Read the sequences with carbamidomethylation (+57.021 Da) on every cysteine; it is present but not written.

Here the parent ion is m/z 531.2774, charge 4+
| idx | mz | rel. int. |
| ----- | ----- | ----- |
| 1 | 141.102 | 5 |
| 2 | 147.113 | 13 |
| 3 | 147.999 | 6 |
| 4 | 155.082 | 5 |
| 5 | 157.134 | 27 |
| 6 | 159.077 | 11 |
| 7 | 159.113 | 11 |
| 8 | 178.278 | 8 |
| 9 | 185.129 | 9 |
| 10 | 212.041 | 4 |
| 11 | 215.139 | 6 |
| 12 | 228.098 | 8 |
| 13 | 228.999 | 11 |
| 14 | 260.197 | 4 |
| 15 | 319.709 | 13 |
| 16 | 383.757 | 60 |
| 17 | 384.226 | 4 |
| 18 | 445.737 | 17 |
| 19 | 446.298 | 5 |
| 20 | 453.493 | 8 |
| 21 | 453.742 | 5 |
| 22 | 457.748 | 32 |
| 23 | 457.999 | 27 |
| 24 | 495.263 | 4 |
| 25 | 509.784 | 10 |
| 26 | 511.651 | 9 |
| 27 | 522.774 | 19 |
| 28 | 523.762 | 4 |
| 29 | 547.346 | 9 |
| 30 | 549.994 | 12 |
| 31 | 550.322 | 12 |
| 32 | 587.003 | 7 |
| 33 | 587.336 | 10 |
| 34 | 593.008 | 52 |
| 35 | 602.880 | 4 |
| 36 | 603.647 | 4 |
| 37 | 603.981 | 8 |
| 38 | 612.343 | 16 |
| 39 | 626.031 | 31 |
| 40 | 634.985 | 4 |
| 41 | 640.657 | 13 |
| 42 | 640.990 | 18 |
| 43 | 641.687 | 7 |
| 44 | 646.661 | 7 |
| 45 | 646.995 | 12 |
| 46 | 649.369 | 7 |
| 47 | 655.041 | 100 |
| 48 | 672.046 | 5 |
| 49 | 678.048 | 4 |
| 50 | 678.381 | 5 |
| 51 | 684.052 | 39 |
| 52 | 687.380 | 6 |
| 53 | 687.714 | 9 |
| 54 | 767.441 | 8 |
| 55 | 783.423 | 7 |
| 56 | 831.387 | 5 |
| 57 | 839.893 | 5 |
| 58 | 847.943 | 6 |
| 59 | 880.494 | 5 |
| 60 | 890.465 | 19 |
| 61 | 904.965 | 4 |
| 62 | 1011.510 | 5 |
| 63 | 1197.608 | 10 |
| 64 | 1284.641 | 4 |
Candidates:
#1 ALENETNERNLAHQELIK - fairly confident, 90%
Explained intensity: 14%
Bonds covered: 7 of 17
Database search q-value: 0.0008
Species: Homo sapiens
Precursor neutral mass: 2121.080 Da
Residues whose order the peaks leave open: A1-L2, T6-A12, H13-L16
Peak labels:
y1: 147.113
a2: 157.134
b2: 185.129
y2: 260.197
y6^2: 384.226
y15^3: 603.647
y15^3 iso1: 603.981
y16^3: 646.661
y16^3 iso1: 646.995
y6: 767.441
y13^2: 783.423
y14^2: 847.943
y15^2: 904.965

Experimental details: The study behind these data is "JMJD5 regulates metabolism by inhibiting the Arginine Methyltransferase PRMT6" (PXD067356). The study covers Homo sapiens and Mus musculus. Conditions of this sample: genotype: JMJD5 wild type. Digest: trypsin. Spectra from Orbitrap Fusion Lumos, fragmentation method HCD.